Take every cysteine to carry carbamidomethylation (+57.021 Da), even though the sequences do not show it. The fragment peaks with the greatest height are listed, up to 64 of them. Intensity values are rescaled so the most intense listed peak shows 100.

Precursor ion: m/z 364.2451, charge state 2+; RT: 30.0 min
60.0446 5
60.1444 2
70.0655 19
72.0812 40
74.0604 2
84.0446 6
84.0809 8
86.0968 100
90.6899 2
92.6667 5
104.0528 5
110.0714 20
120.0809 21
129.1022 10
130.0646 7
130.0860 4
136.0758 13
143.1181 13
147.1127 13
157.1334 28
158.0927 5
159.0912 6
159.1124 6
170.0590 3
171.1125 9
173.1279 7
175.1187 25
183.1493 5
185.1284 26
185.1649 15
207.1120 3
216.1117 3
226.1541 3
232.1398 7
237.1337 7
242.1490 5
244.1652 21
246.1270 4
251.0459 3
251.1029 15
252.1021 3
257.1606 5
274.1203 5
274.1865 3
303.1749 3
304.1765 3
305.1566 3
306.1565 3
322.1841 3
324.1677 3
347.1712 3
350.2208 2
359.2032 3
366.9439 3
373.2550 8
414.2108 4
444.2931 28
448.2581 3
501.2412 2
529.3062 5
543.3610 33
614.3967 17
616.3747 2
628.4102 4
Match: LAVAVVR
Conf.: 99%
Modifications: none
Elemental formula: C33H62N10O8
Calculated monoisotopic mass: 726.4752 Da
Error: +0.6 ppm
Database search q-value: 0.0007
Protein: Lactotransferrin (LTF, P02788)
Position in protein: 455-461
Observed mass: 726.476 Da
Cleavage: one end was not made by the enzyme
Peak annotations:
| m/z | ion |
|---|---|
| 86.0968 | imm(L/I) |
| 72.0812 | imm(V) |
| 543.3610 | y5 |
| 157.1334 | a2 |
| 444.2931 | y4 |
| 185.1284 | b2 |
| 175.1187 | y1 |
| 614.3967 | y6 |
| 143.1181 | int(AV-CO) |
| 171.1125 | int(AV) |
| 373.2550 | y3 |
| 257.1606 | y2-NH3 |
| 158.0927 | y1-NH3 |
| 242.1490 | int(AVA) |
| 274.1865 | y2 |

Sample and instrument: The sample was sourced from Homo sapiens. Saliva from people presenting with symptoms suggestive of tuberculosis was profiled by label-free shotgun proteomics to find candidate diagnostic protein biomarkers. Eleven confirmed TB cases were age-matched with eleven patients with other respiratory diseases, and pooled TB and non-TB samples were also run. Experimental condition: material: saliva. The peptides come from proteins digested with trypsin. The measurements used Q Exactive as the mass spectrometer and HCD for fragmentation.